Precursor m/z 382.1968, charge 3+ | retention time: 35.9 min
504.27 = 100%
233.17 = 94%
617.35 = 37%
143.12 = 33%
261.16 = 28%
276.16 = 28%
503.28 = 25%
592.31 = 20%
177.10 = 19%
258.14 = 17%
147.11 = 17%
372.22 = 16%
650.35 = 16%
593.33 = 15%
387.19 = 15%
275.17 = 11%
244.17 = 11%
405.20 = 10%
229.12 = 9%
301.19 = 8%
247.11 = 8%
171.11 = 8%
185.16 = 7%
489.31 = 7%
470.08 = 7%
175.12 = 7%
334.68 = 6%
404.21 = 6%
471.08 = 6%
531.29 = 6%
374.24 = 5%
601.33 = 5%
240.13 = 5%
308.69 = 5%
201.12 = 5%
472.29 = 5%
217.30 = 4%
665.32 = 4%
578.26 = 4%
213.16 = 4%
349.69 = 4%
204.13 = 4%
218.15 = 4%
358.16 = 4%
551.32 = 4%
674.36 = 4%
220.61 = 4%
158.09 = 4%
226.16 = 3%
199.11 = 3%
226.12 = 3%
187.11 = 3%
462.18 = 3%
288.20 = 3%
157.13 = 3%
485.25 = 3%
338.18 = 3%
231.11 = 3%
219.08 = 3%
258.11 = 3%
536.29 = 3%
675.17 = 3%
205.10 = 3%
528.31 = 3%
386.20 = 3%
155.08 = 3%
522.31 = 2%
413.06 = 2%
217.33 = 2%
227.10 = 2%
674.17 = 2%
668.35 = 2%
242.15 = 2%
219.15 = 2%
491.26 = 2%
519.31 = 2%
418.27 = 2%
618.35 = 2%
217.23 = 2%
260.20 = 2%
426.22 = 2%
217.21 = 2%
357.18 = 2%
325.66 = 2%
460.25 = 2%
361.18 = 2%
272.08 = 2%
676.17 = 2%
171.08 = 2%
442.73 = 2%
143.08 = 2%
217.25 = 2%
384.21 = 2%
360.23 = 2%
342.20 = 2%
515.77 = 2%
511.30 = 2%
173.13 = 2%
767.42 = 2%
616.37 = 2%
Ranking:
1. YDVVHAVGER [0.90]
Modifications: none
Monoisotopic mass: 1143.5673 Da
Share of listed intensity explained: 4%
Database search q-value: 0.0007
Source protein: KIAA1671 (KIAA1671, E1BC55)
Species: Bos taurus
Neutral mass: 1143.569 Da
What each peak is:
y1-NH3+	158.09
y1+	175.12
y6++	334.68
y3+	361.18
y7++	384.21
y4+	460.25
y9++	491.26
y5+	531.29
y6+	668.35
y7+	767.42
Further peaks fit a co-eluting peptide: IGAEVYHNLK (3+), giving y1+ 147.11, b2+ 171.11, b3+ 242.15, y2+ 260.20, y3+ 374.24, y4+ 511.30, y5+ 674.36

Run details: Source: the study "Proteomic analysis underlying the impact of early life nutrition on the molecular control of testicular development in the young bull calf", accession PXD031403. The specimen is from Bos taurus. Conditions of this sample: material: testes parenchyma. The digesting enzyme was trypsin. Instrument: Q Exactive (fragmentation by HCD).